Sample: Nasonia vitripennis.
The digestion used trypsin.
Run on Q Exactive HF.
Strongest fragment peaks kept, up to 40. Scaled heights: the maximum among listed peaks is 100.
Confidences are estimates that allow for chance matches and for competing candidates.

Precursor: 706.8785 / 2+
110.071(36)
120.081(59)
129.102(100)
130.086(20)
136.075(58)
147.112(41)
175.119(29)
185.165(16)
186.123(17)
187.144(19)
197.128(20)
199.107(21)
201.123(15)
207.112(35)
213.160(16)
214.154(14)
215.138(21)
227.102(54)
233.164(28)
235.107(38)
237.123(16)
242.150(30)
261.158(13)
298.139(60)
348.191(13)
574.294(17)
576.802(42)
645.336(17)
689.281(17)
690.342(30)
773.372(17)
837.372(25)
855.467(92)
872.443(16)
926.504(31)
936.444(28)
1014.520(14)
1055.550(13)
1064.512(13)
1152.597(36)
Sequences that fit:
1) IFPEAPIAGDQVR - 99%
PTMs: none | Calculated mass: 1411.7460 Da | Intensity explained: 39% | Bonds covered: 7 of 12 | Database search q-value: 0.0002 | Protein match: Contactin (A0A7M7Q6K3) | Measured neutral mass: 1411.742 Da | Residues the ladder does not order: I1-F2, P6-I7, G9-V12
Ion assignments:
120.081 F immonium
175.119 y1
233.164 a2
242.150 internal IAG
261.158 b2
298.139 internal PEA
574.294 y5
576.802 y11^2
645.336 y6
855.467 y8
926.504 y9
1055.550 y10
1152.597 y11
Likely also present: SFLQVM(ox)GSLEER/2 at m/z 706.35, with b2 235.107, b3 348.191, y6 690.342, y7 837.372, y8 936.444